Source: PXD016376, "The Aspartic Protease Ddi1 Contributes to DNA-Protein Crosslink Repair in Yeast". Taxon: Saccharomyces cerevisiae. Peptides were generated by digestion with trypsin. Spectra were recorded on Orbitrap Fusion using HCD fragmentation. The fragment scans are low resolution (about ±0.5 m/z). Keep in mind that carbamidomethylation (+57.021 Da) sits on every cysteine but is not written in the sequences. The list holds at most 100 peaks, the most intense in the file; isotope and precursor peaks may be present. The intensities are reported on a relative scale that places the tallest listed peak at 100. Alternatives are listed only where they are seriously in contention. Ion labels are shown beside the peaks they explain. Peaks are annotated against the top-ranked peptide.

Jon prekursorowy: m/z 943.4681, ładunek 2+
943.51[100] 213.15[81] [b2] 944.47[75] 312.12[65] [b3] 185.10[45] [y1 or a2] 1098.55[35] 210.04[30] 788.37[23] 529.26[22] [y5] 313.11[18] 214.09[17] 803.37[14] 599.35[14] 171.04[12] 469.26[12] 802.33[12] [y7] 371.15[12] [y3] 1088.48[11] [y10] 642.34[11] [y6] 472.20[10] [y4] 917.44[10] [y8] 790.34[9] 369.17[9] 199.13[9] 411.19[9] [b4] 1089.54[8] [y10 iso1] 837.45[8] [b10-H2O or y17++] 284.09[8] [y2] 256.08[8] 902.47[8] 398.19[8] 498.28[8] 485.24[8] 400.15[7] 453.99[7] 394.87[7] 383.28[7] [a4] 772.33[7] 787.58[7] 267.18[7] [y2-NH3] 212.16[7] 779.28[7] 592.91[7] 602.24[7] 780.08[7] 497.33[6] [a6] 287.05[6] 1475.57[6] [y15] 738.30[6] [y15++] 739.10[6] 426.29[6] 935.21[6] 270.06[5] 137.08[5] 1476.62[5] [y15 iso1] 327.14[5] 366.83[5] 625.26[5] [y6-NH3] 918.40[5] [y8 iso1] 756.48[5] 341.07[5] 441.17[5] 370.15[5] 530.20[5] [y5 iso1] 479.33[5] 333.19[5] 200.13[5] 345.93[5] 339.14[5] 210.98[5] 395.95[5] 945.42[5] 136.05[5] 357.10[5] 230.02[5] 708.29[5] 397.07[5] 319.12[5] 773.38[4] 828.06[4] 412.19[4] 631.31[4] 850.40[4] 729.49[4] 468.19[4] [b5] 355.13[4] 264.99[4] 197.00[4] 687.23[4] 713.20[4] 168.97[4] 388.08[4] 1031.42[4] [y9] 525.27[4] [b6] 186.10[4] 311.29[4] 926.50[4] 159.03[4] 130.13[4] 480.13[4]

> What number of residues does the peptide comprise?
Length: 19 residues.

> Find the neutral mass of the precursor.
Mass (neutral) 1884.922 Da, computed as (m/z − 1.00728) × 2.

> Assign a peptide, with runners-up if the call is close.
VIVVGGGDTGNDCLGTSVR(+10)
Match confidence: firm, 99%
Lower-ranked matches: none close

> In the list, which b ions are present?
b2, b3, b4, b5 and b6.

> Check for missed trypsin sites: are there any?
There are none.

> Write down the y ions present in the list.
y2, y3, y4, y5, y6, y7, y8, y9, y10 and y15.